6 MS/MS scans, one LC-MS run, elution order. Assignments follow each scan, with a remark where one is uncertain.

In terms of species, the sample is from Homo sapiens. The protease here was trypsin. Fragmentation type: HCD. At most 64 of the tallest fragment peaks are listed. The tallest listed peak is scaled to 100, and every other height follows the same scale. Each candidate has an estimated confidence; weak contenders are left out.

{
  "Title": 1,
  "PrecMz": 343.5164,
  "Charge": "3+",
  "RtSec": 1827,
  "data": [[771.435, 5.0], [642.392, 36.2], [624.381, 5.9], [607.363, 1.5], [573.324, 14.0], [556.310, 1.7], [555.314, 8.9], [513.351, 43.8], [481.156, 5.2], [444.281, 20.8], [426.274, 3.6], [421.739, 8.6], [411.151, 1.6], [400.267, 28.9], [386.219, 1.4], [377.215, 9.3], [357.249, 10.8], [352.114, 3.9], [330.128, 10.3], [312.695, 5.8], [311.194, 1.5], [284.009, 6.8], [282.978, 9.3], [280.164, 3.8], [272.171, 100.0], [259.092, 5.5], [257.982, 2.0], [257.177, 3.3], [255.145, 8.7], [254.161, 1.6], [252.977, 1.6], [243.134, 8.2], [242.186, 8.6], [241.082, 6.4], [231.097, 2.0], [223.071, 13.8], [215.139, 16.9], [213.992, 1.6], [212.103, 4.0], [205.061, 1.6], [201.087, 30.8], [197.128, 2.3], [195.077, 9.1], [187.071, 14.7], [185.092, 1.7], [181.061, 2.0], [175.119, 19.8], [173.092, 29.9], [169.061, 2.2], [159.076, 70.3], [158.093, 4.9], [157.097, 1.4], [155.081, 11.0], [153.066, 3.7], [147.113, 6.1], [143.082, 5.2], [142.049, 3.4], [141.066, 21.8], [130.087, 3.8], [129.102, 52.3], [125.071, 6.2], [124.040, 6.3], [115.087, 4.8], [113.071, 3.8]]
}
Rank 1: N(+0.98)AAEELKPR, probability 99%
Order not fixed by the main ion series: N1-A2
Ion assignments:
272.171 y(2)
159.076 a(2)
513.351 y(4)
642.392 y(5)
201.087 int AE
173.092 int AE-CO
400.267 y(3)
175.119 y(1)
215.139 int EL-CO
187.071 b(2)
330.128 int AEE
377.215 y(6)-H2O(2+)
255.145 y(2)-NH3
242.186 int LK
421.739 y(7)(2+)
243.134 int EL
241.082 b(3)-NH3
624.381 y(5)-H2O
312.695 y(5)-H2O(2+)
259.092 int EE
143.082 int AA
771.435 y(6)
158.093 y(1)-NH3
115.087 int AA-CO
257.177 y(4)(2+)
169.061 b(2)-H2O
231.097 int EE-CO
254.161 y(2)-H2O
386.219 y(6)(2+)

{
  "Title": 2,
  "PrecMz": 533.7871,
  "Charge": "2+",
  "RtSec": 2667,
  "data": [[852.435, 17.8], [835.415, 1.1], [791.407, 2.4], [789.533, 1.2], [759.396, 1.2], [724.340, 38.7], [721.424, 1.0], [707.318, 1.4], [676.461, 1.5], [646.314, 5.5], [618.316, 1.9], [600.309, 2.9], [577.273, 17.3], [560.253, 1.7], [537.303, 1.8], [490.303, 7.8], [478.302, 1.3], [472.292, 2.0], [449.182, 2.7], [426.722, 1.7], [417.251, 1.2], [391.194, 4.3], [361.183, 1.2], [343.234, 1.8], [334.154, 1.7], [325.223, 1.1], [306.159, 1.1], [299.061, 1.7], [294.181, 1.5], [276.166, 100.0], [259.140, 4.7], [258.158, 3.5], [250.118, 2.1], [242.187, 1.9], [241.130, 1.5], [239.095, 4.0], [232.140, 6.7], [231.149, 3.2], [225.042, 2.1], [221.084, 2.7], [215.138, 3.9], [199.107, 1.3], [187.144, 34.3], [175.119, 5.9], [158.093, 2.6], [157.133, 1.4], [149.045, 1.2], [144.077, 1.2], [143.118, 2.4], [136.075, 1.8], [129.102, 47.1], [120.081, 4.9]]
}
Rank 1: TLKFWDTR, probability 99%
Order not fixed by the main ion series: T1-L2
Ion assignments:
276.166 y(2)
724.340 y(5)
187.144 a(2)
852.435 y(6)
577.273 y(4)
490.303 b(4)
175.119 y(1)
120.081 imm. F
259.140 y(2)-NH3
391.194 y(3)
215.138 b(2)
258.158 y(2)-H2O
449.182 int FWD
158.093 y(1)-NH3
791.407 b(6)
472.292 b(4)-H2O
242.187 int LK
343.234 b(3)
426.722 y(6)(2+)
334.154 int FW
707.318 y(5)-NH3
306.159 int FW-CO
325.223 b(3)-H2O
835.415 y(6)-NH3

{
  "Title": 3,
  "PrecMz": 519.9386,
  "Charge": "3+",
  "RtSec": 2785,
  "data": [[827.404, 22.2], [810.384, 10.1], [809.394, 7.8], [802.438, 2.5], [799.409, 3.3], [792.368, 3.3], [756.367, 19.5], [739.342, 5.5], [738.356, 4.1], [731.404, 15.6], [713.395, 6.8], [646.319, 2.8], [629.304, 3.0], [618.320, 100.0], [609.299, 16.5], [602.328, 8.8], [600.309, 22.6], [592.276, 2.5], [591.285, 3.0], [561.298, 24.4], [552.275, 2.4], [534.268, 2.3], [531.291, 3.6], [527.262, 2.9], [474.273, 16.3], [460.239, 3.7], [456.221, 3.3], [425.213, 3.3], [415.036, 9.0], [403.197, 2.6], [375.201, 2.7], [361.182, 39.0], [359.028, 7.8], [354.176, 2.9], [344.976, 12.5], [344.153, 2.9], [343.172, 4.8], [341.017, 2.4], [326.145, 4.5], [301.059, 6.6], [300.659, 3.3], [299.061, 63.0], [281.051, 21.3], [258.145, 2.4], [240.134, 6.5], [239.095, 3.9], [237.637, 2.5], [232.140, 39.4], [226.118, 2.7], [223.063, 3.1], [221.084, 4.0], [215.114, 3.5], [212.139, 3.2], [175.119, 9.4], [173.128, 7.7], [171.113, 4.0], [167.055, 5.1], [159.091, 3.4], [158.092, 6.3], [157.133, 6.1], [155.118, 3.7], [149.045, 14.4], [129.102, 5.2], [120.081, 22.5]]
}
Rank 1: (-17.03)-QNKPTGFALGSIEGR, probability 99%
Order not fixed by the main ion series: Q1-K3
Ion assignments:
618.320 y(6)
232.140 y(2)
361.182 y(3)
561.298 y(5)
600.309 y(6)-H2O
120.081 imm. F
827.404 b(8)
756.367 b(7)
609.299 b(6)
731.404 y(7)
810.384 b(8)-NH3
175.119 y(1)
809.394 b(8)-H2O
713.395 y(7)-H2O
240.134 int LGS-H2O
158.092 y(1)-NH3
739.342 b(7)-NH3
343.172 y(3)-H2O
738.356 b(7)-H2O
171.113 int LG
215.114 y(2)-NH3
300.659 y(6)-H2O(2+)
799.409 a(8)
591.285 b(6)-H2O
354.176 b(3)
344.153 y(3)-NH3
226.118 b(4)(2+)
403.197 int PTGF
802.438 y(8)
592.276 b(6)-NH3
237.637 y(4)(2+)
258.145 int LGS
552.275 b(5)
534.268 b(5)-H2O

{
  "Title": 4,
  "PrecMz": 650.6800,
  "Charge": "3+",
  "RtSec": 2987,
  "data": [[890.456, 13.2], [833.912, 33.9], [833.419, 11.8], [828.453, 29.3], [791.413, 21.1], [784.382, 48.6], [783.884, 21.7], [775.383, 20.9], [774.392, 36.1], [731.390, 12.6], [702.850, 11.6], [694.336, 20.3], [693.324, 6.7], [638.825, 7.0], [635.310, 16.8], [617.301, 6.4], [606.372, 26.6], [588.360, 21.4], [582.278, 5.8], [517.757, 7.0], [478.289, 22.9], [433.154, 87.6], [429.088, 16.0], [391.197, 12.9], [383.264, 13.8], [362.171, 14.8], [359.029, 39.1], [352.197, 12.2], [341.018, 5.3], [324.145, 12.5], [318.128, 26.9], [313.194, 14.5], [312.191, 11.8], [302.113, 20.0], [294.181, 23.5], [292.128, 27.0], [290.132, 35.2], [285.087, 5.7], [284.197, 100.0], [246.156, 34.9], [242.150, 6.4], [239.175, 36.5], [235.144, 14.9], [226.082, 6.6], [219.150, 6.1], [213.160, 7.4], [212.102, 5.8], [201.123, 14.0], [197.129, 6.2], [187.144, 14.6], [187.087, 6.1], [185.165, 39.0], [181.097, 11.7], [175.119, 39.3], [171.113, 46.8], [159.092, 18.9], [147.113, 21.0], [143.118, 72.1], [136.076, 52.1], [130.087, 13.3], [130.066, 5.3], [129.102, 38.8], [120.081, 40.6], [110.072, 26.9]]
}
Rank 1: GLIVYQLEN(+0.98)QPSEFRR, probability 55%; GLIVYQLENQ(+0.98)PSEFRR, probability 30%
Ion assignments (first sequence):
284.197 b(3)
143.118 a(2)
136.076 imm. Y
784.382 y(12)(2+)
171.113 b(2)
120.081 imm. F
175.119 y(1)
185.165 int IV-CO
774.392 y(6)-NH3
833.912 y(13)(2+)
292.128 int YQ
478.289 y(3)
791.413 y(6)
775.383 y(12)-H2O(2+)
694.336 y(11)-NH3(2+)
383.264 b(4)
890.456 y(14)(2+)
391.197 int VYQ
702.850 y(11)(2+)
213.160 int IV
638.825 y(10)(2+)
517.757 y(8)(2+)
617.301 int PSEFR
242.150 int QL
582.278 y(9)(2+)

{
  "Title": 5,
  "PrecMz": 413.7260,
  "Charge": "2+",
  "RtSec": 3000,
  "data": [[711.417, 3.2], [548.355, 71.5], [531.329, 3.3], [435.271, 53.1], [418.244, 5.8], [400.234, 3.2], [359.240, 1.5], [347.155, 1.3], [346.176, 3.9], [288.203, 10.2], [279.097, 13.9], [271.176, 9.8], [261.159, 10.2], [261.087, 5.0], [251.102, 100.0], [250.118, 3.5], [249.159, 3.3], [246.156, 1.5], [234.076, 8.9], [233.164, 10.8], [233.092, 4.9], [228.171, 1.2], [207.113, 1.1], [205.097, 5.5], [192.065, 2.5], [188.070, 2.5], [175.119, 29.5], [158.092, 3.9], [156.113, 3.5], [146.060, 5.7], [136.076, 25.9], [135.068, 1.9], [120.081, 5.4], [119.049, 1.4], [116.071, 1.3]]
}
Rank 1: N(+0.98)YIFLR, probability 99%
Order not fixed by the main ion series: none
Ion assignments:
251.102 a(2)
548.355 y(4)
435.271 y(3)
175.119 y(1)
136.076 imm. Y
279.097 b(2)
233.164 int IF-CO
261.159 int IF
288.203 y(2)
271.176 y(2)-NH3
418.244 y(3)-NH3
120.081 imm. F
261.087 b(2)-H2O
158.092 y(1)-NH3
531.329 y(4)-NH3
711.417 y(5)

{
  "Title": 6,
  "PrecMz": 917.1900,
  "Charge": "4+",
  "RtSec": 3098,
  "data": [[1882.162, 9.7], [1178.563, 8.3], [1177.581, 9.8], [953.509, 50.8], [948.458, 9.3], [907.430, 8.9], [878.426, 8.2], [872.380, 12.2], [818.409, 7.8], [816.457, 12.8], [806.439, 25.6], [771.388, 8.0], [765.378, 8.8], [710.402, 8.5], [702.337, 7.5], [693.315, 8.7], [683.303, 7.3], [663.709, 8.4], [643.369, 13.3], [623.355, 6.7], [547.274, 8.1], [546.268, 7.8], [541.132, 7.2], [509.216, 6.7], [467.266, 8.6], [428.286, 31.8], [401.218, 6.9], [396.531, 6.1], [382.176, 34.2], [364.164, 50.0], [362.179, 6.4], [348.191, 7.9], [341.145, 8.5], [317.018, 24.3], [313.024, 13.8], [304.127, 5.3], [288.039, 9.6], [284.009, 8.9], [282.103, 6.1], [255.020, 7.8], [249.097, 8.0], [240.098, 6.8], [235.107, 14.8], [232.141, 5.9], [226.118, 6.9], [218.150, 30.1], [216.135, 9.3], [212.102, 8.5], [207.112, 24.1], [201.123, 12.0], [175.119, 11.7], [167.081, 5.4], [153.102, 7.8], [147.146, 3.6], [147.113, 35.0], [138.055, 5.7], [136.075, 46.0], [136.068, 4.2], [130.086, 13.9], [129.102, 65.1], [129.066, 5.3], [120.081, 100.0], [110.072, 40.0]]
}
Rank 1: FSFLSKPVDENHQQDGDEDSLVSHFYTNPIAK as its M+1 isotope, probability 85%
Order not fixed by the main ion series: F1-S2, L4-Q13, Q14-H24, Y26-N28, P29-I30
Ion assignments:
120.081 imm. F
129.102 y(1)-H2O
953.509 y(8)
364.164 b(3)-H2O
136.075 imm. Y
110.072 imm. H
147.113 y(1)
382.176 b(3)
428.286 y(4)
218.150 y(2)
806.439 y(7)
207.112 a(2)
235.107 b(2)
130.086 y(1)-NH3
201.123 y(2)-NH3
216.135 int SK
765.378 b(13)(2+)
212.102 int NP
348.191 int SFL